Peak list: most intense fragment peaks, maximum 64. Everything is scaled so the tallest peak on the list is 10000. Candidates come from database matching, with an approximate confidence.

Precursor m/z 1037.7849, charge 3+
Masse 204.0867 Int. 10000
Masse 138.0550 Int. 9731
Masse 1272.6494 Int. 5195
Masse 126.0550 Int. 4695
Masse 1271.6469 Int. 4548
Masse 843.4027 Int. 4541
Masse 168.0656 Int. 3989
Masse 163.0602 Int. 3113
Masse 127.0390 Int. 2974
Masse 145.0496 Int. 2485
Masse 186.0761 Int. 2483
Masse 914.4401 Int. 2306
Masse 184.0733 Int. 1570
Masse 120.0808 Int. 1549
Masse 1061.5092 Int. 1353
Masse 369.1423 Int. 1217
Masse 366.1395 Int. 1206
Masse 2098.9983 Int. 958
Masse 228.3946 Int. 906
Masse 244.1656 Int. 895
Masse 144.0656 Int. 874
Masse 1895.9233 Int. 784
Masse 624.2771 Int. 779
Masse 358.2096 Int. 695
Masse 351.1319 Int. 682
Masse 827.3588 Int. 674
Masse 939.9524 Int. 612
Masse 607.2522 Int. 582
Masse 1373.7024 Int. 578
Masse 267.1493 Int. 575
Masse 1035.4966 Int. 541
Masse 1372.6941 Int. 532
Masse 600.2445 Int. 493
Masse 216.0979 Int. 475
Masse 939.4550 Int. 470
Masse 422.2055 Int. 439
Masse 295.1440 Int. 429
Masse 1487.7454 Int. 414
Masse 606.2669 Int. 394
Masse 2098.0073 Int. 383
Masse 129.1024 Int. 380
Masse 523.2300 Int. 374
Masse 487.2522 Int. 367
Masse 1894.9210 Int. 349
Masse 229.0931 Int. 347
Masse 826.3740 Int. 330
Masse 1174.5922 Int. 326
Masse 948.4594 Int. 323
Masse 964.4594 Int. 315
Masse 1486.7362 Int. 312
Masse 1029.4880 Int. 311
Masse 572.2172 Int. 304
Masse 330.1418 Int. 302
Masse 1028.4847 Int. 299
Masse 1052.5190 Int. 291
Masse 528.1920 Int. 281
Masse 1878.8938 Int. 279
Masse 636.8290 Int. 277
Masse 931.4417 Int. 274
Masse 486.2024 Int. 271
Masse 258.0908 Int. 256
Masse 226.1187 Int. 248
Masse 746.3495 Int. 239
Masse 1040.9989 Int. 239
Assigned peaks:
ion	m/z
imm F	120.0808
y1-H2O	129.1024
oxonium HexNAc fragment	138.0550
oxonium HexNAc fragment	144.0656
oxonium HexNAc-2H2O	168.0656
oxonium HexNAc-H2O	186.0761
oxonium HexNAc	204.0867
NT internal	216.0979
NN internal	229.0931
y2	244.1656
PC[Carbamidomethyl] internal	258.0908
a2	267.1493
b2	295.1440
NNT internal	330.1418
y3	358.2096
oxonium HexHexNAc	366.1395
y7++	422.2055
PC[Carbamidomethyl]VE internal	486.2024
y4	487.2522
b4	523.2300
oxonium Hex2HexNAc	528.1920
PC[Carbamidomethyl]VEN internal	600.2445
b5-H2O	606.2669
b5-NH3	607.2522
b5	624.2771
y6	746.3495
y7-NH3	826.3740
y7	843.4027
y8	914.4401
b8-NH3	964.4594
b9-NH3	1035.4966
b9	1052.5190
y9	1061.5092
y10	1174.5922
y11	1271.6469
y11 isotope	1272.6494
y12	1372.6941
y12 isotope	1373.7024
y13	1486.7362
y13 isotope	1487.7454
Y0	1894.9210
Y0 isotope	1895.9233
Y1	2098.0073
Leading candidate: FFN[Glycan:HexNAc2Hex5]NTPLFAPC[Carbamidomethyl]VENPK
Confidence: 0.90
Chemical formula: C134H203N23O59S
Monoisotopic mass: 3110.3312 Da
Precursor mass error: +0.5 ppm
Matched intensity: 73%
Bond coverage: 12 of 15
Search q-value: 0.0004
Precursor neutral mass: 3110.333 Da

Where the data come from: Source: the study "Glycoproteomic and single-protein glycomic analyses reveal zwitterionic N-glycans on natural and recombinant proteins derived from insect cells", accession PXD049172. The study's record names Spodoptera frugiperda and Trichoplusia ni. Qualitative glycoproteomic survey of the native N-glycoproteome of insect cell lines used for recombinant protein production, looking for non-human glycan features such as phosphorylcholine and glucuronic acid. Whole-cell tryptic digests were enriched for glycopeptides by ion-pairing HILIC, and individual fractions were analysed by LC-MS/MS. These runs are fractions of a single pooled Sf9 sample. Recorded for this sample: strain: Sf9; material: whole cell lysate; medium: IPL-41 medium without additives; time: 4 days; extract: tryptic glycopeptides, IP-HILIC enriched; fraction: IP-HILIC fraction 35. For digestion, trypsin was used. The mass spectrometer used for acquisition was Orbitrap Exploris 480.